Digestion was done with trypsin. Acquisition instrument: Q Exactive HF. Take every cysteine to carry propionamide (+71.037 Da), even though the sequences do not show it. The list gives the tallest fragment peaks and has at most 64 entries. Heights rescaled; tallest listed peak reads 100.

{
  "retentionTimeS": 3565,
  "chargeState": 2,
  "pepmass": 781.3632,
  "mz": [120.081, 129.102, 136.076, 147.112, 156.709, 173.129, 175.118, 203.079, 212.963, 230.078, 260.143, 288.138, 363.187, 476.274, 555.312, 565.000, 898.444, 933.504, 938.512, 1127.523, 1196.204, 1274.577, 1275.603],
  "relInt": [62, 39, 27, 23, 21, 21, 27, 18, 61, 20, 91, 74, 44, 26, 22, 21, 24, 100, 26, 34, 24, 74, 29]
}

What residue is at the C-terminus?
Residue: lysine (K).

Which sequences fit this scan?
1) LCFDNSFSTISEK (secure, 99%)

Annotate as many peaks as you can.
120.081,imm. F
129.102,y1-H2O
147.112,y1
230.078,int(DN)
260.143,a2
288.138,b2
363.187,y3
476.274,y4
898.444,y8
1127.523,y10
1274.577,y11

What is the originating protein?
Transmembrane emp24 domain-containing protein 1 (TMED1, Q2TBK5), residues 105 to 117.

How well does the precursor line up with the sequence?
theoretical_mz=781.3638; error=-0.7 ppm.

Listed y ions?
y1, y3, y4, y8, y10 and y11.